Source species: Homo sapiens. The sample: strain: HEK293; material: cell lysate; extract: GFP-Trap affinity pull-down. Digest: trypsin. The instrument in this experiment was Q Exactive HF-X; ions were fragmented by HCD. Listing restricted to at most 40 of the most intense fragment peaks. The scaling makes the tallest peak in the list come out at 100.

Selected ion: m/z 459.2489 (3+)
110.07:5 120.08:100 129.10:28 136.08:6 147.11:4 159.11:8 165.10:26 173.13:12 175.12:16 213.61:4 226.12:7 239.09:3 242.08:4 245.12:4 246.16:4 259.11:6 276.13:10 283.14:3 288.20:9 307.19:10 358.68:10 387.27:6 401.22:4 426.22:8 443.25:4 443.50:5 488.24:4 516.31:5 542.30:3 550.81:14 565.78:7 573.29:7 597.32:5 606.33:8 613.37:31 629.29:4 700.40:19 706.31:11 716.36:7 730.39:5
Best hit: FQTGNKSPEVLR
Certainty: secure
Alternative assignments: none found
Chemical formula: C60H98N18O19; Share of listed intensity explained: 55%; Protein: Chloride channel CLIC-like protein 1 (CLCC1, Q96S66); Organism: Homo sapiens; Precursor neutral mass: 1374.725 Da; Order not shown by the fragments: F1-Q2, T3-K6
Peak annotations:
| m/z | ion |
|---|---|
| 120.08 | F immonium |
| 175.12 | y(1) |
| 259.11 | b(2)-NH3 |
| 276.13 | b(2) |
| 288.20 | y(2) |
| 307.19 | y(5)++ |
| 387.27 | y(3) |
| 401.22 | int TGNK |
| 516.31 | y(4) |
| 542.30 | y(10)-NH3++ |
| 550.81 | y(10)++ |
| 606.33 | y(11)-NH3++ |
| 613.37 | y(5) |
| 700.40 | y(6) |